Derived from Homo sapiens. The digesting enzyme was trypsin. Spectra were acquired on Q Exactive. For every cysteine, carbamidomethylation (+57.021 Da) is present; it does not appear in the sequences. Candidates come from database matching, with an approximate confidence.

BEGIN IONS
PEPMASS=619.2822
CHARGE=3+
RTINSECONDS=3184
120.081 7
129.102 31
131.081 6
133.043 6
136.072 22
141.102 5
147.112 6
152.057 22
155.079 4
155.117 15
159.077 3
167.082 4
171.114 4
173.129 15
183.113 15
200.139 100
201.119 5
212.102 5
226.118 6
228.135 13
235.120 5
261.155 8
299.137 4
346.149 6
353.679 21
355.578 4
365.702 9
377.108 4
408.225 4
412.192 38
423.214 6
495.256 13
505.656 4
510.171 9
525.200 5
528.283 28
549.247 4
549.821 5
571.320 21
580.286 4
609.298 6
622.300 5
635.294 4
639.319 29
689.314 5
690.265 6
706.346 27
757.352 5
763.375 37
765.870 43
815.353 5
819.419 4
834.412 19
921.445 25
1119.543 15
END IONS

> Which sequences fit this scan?
NIGRDT(ph)PTSAGPNSFNK (secure)

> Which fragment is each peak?
y1 (147.112); y2 (261.155); y2 2+ (131.081); y3 (408.225); y4 (495.256); y5 (609.298); y6 (706.346); y6 2+ (353.679); y7 (763.375); y8 (834.412); y9 (921.445); y11 (1119.543); b2 (228.135); y1-H2O (129.102); y15-H3PO4 2+ (765.870); b6-H3PO4 (639.319); a2 (200.139); int(SA) (159.077); int(IG) (171.114); int(PN) (212.102); int(AGP) (226.118); int(PNS) (299.137); int(GRDT(ph)) (510.171); imm. F (120.081)